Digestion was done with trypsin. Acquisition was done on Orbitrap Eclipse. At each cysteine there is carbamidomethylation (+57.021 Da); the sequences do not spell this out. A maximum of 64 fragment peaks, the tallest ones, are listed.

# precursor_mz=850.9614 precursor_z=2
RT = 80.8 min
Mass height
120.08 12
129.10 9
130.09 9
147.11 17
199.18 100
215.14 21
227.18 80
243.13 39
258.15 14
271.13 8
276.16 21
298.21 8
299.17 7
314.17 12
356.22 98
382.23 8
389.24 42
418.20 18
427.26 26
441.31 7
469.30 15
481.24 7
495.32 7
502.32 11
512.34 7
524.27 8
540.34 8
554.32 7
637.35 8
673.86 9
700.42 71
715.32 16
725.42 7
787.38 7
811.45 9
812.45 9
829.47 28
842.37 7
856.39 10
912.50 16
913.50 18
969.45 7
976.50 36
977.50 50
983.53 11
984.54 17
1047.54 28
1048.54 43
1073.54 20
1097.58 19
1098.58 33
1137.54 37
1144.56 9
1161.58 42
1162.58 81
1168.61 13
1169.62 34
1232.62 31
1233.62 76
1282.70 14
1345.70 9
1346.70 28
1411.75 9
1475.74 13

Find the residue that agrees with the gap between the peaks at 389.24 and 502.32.
The gap amounts to 113.08; the matching residue is leucine or isoleucine (L/I) at residue mass 113.08.

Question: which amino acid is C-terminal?
K, that is, lysine.

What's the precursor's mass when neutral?
First m/z − 1.00728, then × 2: 1699.908 Da.

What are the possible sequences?
LLELANAM[Oxidation]EPTILEK
Probability correct: 0.99

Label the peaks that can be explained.
129.10 y1-H2O+
130.09 y1-NH3+
147.11 y1+
199.18 a2+
215.14 TI internal
227.18 b2+
243.13 LE internal
258.15 y2-H2O+
276.16 y2+
299.17 LAN internal
314.17 ELA internal
356.22 b3+
389.24 y3+
427.26 LELA internal
441.31 a4+
469.30 b4+
502.32 y4+
512.34 a5+
524.27 y9++
540.34 b5+
554.32 PTILE internal
637.35 b6-NH3+
700.42 y6+
725.42 b7+
811.45 y7-H2O+
812.45 y7-H2O+ M+1
829.47 y7+
912.50 y8-CH4SO+
913.50 y8-CH4SO+ M+1
976.50 y8+
983.53 y9-CH4SO+
1047.54 y9+
1097.58 y10-CH4SO+
1144.56 y10-NH3+
1161.58 y10+
1168.61 y11-CH4SO+
1232.62 y11+
1345.70 y12+

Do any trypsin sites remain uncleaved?
There are none.

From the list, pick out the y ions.
y1, y2, y3, y4, y6, y7, y8, y9, y10, y11 and y12.

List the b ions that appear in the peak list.
b2, b3, b4, b5 and b7.

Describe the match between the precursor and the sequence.
Referenced to the computed m/z of 850.9606, the error is +1.0 ppm.